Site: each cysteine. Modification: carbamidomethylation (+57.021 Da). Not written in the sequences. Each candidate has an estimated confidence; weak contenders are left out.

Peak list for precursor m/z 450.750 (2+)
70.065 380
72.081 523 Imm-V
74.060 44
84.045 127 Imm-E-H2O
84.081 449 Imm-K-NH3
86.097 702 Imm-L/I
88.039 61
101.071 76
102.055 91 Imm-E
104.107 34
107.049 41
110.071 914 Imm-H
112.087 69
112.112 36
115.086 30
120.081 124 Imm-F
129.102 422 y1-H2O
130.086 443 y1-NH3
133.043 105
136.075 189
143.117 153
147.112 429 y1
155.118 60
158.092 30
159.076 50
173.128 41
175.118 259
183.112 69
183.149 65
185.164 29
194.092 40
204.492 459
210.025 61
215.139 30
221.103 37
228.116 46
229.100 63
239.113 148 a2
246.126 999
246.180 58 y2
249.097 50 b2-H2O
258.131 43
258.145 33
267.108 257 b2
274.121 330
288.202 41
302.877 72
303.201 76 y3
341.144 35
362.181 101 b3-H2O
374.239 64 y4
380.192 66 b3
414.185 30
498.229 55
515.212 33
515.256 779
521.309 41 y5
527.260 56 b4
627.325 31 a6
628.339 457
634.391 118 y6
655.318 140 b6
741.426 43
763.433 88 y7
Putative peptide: HELFAGVK
Est. probability: 99%
Chemical formula: C42H65N11O11
Calculated mass: 899.4865 Da
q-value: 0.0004
Protein: Phenylalanine--tRNA ligase, mitochondrial (Fars2, Q99M01)

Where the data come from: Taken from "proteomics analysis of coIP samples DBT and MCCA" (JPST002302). Origin (species): Mus musculus. Conditions of this sample: genotype: wild type; treatment: anti-MCCA antibody pull-down. Digested with trypsin. Acquired on Q Exactive with HCD.